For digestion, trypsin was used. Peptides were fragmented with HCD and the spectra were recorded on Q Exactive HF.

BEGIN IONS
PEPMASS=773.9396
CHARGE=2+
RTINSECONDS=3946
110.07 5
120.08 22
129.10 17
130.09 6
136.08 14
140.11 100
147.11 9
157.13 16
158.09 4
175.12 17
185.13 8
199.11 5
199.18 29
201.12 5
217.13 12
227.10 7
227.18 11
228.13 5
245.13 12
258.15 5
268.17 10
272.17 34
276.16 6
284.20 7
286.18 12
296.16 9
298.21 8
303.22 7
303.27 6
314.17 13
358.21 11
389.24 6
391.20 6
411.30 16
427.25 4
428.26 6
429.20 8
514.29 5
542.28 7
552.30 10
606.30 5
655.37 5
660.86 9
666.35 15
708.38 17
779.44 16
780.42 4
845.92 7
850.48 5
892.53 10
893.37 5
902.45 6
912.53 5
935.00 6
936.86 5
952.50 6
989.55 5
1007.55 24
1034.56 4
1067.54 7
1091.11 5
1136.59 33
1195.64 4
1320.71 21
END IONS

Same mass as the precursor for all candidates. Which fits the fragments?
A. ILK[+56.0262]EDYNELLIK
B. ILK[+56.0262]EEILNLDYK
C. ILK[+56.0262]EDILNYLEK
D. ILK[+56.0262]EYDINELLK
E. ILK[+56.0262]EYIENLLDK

Candidate C. Tally of matched b and y ions: 9 for A, 7 for B, 14 for C, 7 for D and 7 for E.

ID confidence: high
Marked peaks: {"129.10": "y1-H2O", "130.09": "y1-NH3", "136.08": "imm(Y)", "147.11": "y1", "199.18": "a2", "227.18": "b2", "258.15": "y2-H2O", "276.16": "y2", "389.24": "y3", "391.20": "int. LNY", "411.30": "b3", "427.25": "int. LK[+56.0262]E", "429.20": "int. K[+56.0262]ED", "552.30": "y4", "655.37": "b5", "660.86": "y10^2+", "666.35": "y5", "779.44": "y6", "892.53": "y7", "989.55": "y8-H2O", "1007.55": "y8", "1136.59": "y9", "1320.71": "y10"}